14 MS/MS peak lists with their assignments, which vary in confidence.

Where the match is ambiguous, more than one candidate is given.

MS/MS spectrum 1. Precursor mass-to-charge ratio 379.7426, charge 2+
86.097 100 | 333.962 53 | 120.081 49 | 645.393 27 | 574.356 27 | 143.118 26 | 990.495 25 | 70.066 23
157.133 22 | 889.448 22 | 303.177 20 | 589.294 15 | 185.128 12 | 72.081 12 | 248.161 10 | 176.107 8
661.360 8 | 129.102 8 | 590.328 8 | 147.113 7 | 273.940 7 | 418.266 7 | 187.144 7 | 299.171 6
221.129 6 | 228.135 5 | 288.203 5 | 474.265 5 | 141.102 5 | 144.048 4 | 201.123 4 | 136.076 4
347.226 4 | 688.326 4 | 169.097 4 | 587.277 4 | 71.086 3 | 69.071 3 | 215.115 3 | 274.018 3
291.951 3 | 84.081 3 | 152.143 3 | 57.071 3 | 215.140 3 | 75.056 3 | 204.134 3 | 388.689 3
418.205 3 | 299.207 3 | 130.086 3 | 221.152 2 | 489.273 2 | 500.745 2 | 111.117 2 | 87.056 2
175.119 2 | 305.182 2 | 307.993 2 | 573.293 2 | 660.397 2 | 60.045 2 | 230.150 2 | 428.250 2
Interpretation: IAGVAVTK
Confidence in the match: firm, 99%
PTMs: none; Theoretical neutral mass: 757.4698 Da
Labelled peaks: 72.081 (Imm-V); 84.081 (Imm-K-NH3); 86.097 (Imm-L/I); 129.102 (y1-H2O); 130.086 (y1-NH3); 147.113 (y1); 157.133 (a2); 185.128 (b2); 201.123 (y4-NH3^2+); 228.135 (internal AGV); 230.150 (y2-H2O); 248.161 (y2); 299.171 (internal AGVA); 347.226 (y3); 418.266 (y4); 574.356 (y6); 645.393 (y7)

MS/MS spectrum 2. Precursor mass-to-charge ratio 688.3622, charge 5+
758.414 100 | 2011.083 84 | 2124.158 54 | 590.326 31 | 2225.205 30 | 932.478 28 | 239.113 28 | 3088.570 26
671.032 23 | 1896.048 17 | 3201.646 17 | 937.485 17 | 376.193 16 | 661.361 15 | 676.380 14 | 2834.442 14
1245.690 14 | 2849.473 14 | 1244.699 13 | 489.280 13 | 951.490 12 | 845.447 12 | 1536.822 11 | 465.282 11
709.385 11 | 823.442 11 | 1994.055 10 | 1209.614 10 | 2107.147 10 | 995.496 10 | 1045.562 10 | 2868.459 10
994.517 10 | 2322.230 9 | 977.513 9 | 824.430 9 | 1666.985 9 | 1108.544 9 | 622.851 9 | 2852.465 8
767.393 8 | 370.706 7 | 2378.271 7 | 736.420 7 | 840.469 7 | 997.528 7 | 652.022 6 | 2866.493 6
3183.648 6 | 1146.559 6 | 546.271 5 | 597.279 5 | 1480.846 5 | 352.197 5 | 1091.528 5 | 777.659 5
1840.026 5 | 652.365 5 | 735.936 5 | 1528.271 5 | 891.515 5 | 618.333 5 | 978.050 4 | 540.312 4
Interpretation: no confident match

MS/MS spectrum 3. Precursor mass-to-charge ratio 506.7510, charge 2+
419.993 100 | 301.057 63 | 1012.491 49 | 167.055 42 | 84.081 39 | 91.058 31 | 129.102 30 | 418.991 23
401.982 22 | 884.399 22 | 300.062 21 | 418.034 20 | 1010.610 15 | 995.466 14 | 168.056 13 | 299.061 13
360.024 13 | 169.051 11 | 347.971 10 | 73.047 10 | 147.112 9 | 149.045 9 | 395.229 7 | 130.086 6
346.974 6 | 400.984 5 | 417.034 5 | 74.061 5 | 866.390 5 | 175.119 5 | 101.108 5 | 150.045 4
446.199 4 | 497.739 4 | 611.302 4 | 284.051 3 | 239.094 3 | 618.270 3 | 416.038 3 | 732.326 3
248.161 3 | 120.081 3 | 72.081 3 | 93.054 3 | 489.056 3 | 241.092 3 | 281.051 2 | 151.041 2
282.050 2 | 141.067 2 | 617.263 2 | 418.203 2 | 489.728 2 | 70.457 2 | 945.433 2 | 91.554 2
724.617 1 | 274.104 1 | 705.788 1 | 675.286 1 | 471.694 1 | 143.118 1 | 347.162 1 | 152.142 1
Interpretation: KSE(cam)TDFTK
Confidence in the match: tentative, 40%
Labelled peaks: 74.061 (Imm-T); 84.081 (Imm-K-NH3); 101.108 (a1); 120.081 (Imm-F); 129.102 (y1-H2O); 130.086 (y1-NH3); 147.112 (y1); 248.161 (y2); 395.229 (y3); 497.739 (parent-H2O^2+); 611.302 (y5); 618.270 (b5); 866.390 (b7); 884.399 (y7); 1012.491 (parent)

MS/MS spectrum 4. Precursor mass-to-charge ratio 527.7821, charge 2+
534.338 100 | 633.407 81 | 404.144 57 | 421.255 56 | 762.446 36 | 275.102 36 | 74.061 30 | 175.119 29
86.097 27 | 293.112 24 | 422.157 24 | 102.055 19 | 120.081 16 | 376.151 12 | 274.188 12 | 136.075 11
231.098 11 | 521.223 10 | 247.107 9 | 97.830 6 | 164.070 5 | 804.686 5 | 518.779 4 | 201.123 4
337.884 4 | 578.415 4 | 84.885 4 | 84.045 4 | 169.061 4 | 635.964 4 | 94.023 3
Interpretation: (fo)-YTEVIFVR
Confidence in the match: good, 85%
PTMs: formylation on the N-terminus; Theoretical neutral mass: 1053.5495 Da
Labelled peaks: 74.061 (Imm-T); 84.045 (Imm-E-H2O); 86.097 (Imm-L/I); 102.055 (Imm-E); 120.081 (Imm-F); 136.075 (Imm-Y); 164.070 (a1); 175.119 (y1); 231.098 (internal TE); 274.188 (y2); 275.102 (b2-H2O); 293.112 (b2); 404.144 (b3-H2O); 421.255 (y3); 422.157 (b3); 518.779 (parent-H2O^2+); 521.223 (b4); 534.338 (y4); 633.407 (y5); 762.446 (y6)

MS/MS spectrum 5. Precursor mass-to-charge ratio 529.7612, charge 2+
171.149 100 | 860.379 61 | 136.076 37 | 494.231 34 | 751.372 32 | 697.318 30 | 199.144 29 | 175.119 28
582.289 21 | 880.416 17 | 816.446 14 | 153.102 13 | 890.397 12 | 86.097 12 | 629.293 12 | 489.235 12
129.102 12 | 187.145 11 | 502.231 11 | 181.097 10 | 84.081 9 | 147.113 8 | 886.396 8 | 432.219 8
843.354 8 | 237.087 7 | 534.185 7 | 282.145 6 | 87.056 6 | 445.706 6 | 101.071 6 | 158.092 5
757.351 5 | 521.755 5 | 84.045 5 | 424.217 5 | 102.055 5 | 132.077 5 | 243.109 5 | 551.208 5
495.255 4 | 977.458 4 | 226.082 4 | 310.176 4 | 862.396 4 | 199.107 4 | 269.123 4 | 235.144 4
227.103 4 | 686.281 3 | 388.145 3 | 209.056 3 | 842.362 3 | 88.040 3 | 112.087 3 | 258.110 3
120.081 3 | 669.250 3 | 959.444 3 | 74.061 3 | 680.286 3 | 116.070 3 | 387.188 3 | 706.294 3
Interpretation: VVYN(deam)SANYK
Confidence in the match: firm, 99%
PTMs: deamidation on N4; Theoretical neutral mass: 1057.5080 Da
Labelled peaks: 84.081 (Imm-K-NH3); 87.056 (Imm-N); 129.102 (y1-H2O); 136.076 (Imm-Y); 147.113 (y1); 171.149 (a2); 199.144 (b2); 310.176 (y2); 388.145 (internal N(deam)SAN); 424.217 (y3); 495.255 (y4); 582.289 (y5); 680.286 (y6-NH3); 697.318 (y6); 842.362 (y7-H2O); 843.354 (y7-NH3); 860.379 (y7); 959.444 (y8)

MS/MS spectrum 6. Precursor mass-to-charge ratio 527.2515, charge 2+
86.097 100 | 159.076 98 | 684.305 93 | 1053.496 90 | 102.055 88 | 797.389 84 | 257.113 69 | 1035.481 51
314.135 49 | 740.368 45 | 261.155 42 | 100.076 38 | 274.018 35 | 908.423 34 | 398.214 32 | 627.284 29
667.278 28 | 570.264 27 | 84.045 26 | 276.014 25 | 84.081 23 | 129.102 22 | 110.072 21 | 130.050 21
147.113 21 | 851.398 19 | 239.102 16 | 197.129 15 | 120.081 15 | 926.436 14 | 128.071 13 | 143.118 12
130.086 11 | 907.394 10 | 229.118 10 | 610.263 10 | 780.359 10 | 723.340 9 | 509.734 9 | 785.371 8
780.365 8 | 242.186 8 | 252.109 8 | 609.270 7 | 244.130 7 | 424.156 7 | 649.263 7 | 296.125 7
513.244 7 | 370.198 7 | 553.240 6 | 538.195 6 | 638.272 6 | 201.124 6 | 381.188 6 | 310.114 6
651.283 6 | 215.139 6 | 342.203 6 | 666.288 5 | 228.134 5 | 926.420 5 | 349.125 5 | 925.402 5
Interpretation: (fo)-VDAIFDM(ox)AK
Confidence in the match: good, 90%
PTMs: formylation on the N-terminus and oxidation on M7; Theoretical neutral mass: 1052.4848 Da; Taxon: Flavobacterium johnsoniae
Labelled peaks: 84.081 (Imm-K-NH3); 86.097 (Imm-L/I); 100.076 (a1); 120.081 (Imm-F); 128.071 (b1); 129.102 (y1-H2O); 130.086 (y1-NH3); 147.113 (y1); 201.124 (y2-NH3); 296.125 (b3-H2O); 314.135 (b3); 609.270 (y5-H2O); 610.263 (y5-NH3); 627.284 (y5); 723.340 (y6-NH3); 740.368 (y6); 907.394 (b8); 908.423 (y8-H2O); 926.436 (y8); 1053.496 (parent)

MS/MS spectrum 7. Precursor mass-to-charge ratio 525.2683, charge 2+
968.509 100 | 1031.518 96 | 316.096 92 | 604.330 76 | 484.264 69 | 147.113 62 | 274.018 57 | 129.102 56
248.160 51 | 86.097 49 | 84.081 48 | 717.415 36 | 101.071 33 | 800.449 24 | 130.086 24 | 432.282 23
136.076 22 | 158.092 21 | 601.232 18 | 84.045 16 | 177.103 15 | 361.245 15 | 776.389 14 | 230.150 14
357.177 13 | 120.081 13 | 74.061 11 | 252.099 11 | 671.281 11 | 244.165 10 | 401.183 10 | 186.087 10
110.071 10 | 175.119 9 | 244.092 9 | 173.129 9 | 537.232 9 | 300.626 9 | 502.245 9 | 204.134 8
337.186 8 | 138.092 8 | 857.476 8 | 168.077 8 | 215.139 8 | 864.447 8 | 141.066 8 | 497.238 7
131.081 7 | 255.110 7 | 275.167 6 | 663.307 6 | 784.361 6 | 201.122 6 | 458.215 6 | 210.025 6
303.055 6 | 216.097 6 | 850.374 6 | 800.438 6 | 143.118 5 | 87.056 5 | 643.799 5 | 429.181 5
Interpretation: QGM(ox)ID(cam)ALTK
Confidence in the match: good, 90%
PTMs: oxidation on M3 and carbamidomethylation on D5; Theoretical neutral mass: 1048.5223 Da
Labelled peaks: 74.061 (Imm-T); 84.045 (Imm-Q-NH3); 84.081 (Imm-K-NH3); 86.097 (Imm-L/I); 101.071 (a1); 129.102 (y1-H2O); 130.086 (y1-NH3); 147.113 (y1); 158.092 (a2); 168.077 (b2-H2O); 186.087 (b2); 215.139 (internal LT); 216.097 (internal D(cam)A-CO); 230.150 (y2-H2O); 244.092 (internal D(cam)A); 248.160 (y2); 316.096 (b3-NH3); 357.177 (internal ID(cam)A); 361.245 (y3); 429.181 (b4-NH3); 432.282 (y4); 601.232 (b5-NH3); 604.330 (y5); 671.281 (b6-H2O); 717.415 (y6); 784.361 (b7-H2O); 800.449 (y7-CH4SO); 857.476 (y8-CH4SO); 864.447 (y7)

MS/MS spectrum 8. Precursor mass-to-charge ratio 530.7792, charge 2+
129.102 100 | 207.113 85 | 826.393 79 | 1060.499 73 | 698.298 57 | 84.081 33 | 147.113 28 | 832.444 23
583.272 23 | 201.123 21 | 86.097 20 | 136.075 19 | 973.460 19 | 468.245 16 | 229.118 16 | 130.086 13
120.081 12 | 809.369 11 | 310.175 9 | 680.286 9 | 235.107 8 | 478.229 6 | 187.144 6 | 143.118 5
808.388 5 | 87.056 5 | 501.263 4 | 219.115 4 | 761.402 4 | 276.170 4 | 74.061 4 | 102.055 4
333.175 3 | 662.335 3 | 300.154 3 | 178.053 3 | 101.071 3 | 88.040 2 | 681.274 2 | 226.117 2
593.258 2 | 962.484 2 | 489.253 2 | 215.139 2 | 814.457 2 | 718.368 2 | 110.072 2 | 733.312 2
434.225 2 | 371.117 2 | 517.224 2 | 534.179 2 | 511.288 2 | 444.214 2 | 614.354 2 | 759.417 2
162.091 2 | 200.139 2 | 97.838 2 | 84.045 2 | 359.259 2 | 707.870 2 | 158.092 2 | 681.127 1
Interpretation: VEAVS(fo)LTGEK
Confidence in the match: fair, 70%
Competing matches: VEAVSLT(fo)GEK, speculative, 10%
The doubt is over which residue is modified.
Taxon: Flavobacterium johnsoniae
Labelled peaks under the best match: 74.061 (Imm-T); 84.045 (Imm-E-H2O); 84.081 (Imm-K-NH3); 86.097 (Imm-L/I); 102.055 (Imm-E); 129.102 (y1-H2O); 130.086 (y1-NH3); 147.113 (y1); 201.123 (a2); 229.118 (b2); 300.154 (b3); 333.175 (y3); 434.225 (y4); 662.335 (y6); 761.402 (y7); 832.444 (y8)

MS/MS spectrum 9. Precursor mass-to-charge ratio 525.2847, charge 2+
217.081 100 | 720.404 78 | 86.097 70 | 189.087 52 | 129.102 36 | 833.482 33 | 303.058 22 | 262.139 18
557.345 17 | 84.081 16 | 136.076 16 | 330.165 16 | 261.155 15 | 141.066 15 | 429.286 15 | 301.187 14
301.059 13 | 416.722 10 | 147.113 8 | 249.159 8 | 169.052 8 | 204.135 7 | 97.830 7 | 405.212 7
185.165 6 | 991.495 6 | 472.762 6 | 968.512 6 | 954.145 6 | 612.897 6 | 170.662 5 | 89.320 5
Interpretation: SEIYQK(cam)PK
Confidence in the match: speculative, 20%
Competing matches: SEIYQKPK(cam), speculative, 5%
The doubt is over which residue is modified.
Labelled peaks under the best match: 84.081 (Imm-K-NH3); 86.097 (Imm-L/I); 129.102 (y1-H2O); 136.076 (Imm-Y); 147.113 (y1); 189.087 (a2); 217.081 (b2); 330.165 (b3); 405.212 (internal IYQ); 429.286 (y3); 472.762 (y7-H2O^2+); 557.345 (y4); 720.404 (y5); 833.482 (y6)

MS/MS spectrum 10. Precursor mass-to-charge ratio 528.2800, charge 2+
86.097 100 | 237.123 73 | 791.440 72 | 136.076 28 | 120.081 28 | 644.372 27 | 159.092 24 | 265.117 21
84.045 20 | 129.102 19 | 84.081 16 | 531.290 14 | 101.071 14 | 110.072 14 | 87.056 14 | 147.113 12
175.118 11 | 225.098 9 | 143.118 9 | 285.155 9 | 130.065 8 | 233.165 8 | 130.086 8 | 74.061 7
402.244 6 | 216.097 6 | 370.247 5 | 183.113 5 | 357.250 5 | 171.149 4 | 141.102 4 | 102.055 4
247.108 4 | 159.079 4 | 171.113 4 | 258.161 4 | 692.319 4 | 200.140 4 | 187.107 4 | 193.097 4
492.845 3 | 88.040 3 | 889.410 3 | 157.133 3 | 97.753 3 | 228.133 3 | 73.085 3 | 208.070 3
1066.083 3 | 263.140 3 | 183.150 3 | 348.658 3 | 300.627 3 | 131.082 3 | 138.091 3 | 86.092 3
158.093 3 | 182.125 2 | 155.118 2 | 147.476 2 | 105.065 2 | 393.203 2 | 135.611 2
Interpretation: TYFIENIR
Confidence in the match: firm, 99%
PTMs: none; Theoretical neutral mass: 1054.5447 Da; Taxon: Flavobacterium johnsoniae
Labelled peaks: 74.061 (a1); 84.045 (Imm-E-H2O); 86.097 (Imm-L/I); 87.056 (Imm-N); 102.055 (Imm-E); 120.081 (Imm-F); 136.076 (Imm-Y); 158.093 (y1-NH3); 175.118 (y1); 200.140 (internal NI-CO); 228.133 (internal NI); 237.123 (a2); 247.108 (b2-H2O); 265.117 (b2); 402.244 (y3); 531.290 (y4); 644.372 (y5); 791.440 (y6)

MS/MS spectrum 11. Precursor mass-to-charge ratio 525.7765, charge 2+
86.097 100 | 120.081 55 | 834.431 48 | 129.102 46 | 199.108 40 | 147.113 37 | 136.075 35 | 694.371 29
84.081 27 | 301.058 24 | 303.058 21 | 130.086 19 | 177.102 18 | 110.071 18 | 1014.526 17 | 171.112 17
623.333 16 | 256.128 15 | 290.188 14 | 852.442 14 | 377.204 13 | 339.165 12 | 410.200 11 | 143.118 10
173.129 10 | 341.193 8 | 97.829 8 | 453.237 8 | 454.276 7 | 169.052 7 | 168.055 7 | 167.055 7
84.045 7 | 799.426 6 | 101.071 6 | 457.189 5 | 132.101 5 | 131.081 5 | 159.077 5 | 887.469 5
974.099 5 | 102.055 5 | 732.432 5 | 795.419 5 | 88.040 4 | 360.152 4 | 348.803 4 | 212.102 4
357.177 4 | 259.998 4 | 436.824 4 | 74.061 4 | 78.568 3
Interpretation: (fo)-VAGTAVFTEK
Confidence in the match: good, 90%
PTMs: formylation on the N-terminus; Theoretical neutral mass: 1049.5393 Da; Taxon: Flavobacterium johnsoniae
Labelled peaks: 74.061 (Imm-T); 84.045 (Imm-E-H2O); 84.081 (Imm-K-NH3); 102.055 (Imm-E); 120.081 (Imm-F); 129.102 (y1-H2O); 130.086 (y1-NH3); 131.081 (internal GT-CO); 147.113 (y1); 159.077 (internal GT); 171.112 (a2); 199.108 (b2); 256.128 (b3); 339.165 (b4-H2O); 357.177 (b4); 377.204 (y3); 410.200 (b5-H2O); 453.237 (y9-H2O^2+); 623.333 (y5); 694.371 (y6); 795.419 (y7); 834.431 (y8-H2O); 852.442 (y8)

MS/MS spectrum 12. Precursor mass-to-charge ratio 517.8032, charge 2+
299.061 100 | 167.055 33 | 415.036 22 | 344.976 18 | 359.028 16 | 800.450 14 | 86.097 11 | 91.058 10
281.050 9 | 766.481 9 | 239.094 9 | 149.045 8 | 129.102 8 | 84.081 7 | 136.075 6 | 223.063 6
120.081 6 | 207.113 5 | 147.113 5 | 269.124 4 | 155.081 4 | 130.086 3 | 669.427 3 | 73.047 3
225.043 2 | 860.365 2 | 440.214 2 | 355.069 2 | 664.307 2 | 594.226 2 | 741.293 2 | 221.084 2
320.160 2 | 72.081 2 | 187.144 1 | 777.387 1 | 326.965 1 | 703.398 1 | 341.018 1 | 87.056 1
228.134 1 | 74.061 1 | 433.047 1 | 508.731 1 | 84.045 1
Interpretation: PGNPPVVNIK
Confidence in the match: fair, 75%
Labelled peaks: 72.081 (Imm-V); 84.081 (Imm-K-NH3); 86.097 (Imm-L/I); 87.056 (Imm-N); 129.102 (y1-H2O); 130.086 (y1-NH3); 147.113 (y1); 155.081 (b2); 269.124 (b3); 669.427 (y6); 766.481 (y7)

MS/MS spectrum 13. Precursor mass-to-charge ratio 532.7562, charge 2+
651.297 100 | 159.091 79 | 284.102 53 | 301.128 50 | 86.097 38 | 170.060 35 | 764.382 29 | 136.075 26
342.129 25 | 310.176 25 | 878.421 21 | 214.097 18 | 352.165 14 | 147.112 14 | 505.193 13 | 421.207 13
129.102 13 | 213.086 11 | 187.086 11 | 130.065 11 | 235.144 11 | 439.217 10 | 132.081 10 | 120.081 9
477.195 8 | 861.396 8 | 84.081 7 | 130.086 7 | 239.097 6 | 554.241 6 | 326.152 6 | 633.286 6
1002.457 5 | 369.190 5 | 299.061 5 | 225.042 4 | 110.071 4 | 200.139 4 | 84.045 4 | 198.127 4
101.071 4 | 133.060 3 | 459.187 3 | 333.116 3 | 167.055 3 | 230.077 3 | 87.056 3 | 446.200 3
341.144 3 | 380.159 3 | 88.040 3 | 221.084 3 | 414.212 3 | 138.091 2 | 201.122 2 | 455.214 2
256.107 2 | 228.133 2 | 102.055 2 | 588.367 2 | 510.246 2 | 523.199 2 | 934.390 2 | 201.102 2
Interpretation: WNIPDEYK
Confidence in the match: firm, 99%
PTMs: none; Theoretical neutral mass: 1063.4975 Da
Labelled peaks: 84.045 (Imm-E-H2O); 84.081 (Imm-K-NH3); 86.097 (Imm-L/I); 87.056 (Imm-N); 88.040 (Imm-D); 102.055 (Imm-E); 129.102 (y1-H2O); 130.086 (y1-NH3); 136.075 (Imm-Y); 147.112 (y1); 159.091 (Imm-W); 200.139 (internal NI-CO); 213.086 (internal PD); 228.133 (internal NI); 284.102 (b2-NH3); 301.128 (b2); 310.176 (y2); 326.152 (y5^2+); 342.129 (internal PDE); 414.212 (b3); 421.207 (y3-H2O); 439.217 (y3); 455.214 (internal IPDE); 505.193 (internal PDEY); 554.241 (y4); 633.286 (y5-H2O); 651.297 (y5); 764.382 (y6); 861.396 (y7-NH3); 878.421 (y7)

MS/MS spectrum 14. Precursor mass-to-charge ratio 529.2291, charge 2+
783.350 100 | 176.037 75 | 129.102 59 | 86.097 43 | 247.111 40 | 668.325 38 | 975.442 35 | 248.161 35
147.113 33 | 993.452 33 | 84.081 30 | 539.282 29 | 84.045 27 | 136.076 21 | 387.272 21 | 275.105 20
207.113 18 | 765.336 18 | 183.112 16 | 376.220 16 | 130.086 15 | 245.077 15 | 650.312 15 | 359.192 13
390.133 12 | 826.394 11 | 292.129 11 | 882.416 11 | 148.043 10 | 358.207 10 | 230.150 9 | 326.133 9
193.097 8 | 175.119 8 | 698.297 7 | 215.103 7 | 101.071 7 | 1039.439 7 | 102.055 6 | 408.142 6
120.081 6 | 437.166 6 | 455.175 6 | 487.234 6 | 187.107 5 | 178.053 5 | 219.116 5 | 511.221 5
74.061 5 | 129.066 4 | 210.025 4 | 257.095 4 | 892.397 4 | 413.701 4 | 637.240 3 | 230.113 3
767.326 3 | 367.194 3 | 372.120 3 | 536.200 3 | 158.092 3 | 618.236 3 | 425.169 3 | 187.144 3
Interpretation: (fo)-M(ox)VDEYQTK
Confidence in the match: good, 90%
PTMs: formylation on the N-terminus and oxidation on M1; Theoretical neutral mass: 1056.4434 Da
Labelled peaks: 74.061 (Imm-T); 84.045 (Imm-E-H2O); 84.081 (Imm-K-NH3); 101.071 (Imm-Q); 102.055 (Imm-E); 129.102 (y1-H2O); 130.086 (y1-NH3); 136.076 (Imm-Y); 147.113 (y1); 148.043 (a1); 176.037 (b1); 187.107 (internal VD-CO); 215.103 (internal VD); 230.113 (internal QT); 230.150 (y2-H2O); 245.077 (internal DE); 247.111 (a2); 248.161 (y2); 257.095 (b2-H2O); 275.105 (b2); 292.129 (internal YQ); 326.133 (b3-CH4SO); 358.207 (y3-H2O); 359.192 (y3-NH3); 372.120 (b3-H2O); 376.220 (y3); 390.133 (b3); 408.142 (internal DEY); 455.175 (b4-CH4SO); 536.200 (internal DEYQ); 539.282 (y4); 618.236 (b5-CH4SO); 650.312 (y5-H2O); 668.325 (y5); 765.336 (y6-H2O); 783.350 (y6); 882.416 (y7)

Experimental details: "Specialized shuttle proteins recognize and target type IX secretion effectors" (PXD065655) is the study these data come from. Taxonomy: Flavobacterium johnsoniae. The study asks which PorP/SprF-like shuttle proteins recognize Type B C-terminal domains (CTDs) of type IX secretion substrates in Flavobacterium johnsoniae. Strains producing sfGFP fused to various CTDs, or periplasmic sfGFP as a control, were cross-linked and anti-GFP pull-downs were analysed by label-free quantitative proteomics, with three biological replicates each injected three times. Proteins were proteolysed with trypsin. The instrument in this experiment was Q Exactive Plus. These are deconvoluted peaks, so an ion of higher charge, the precursor included, can appear at its 1+ m/z.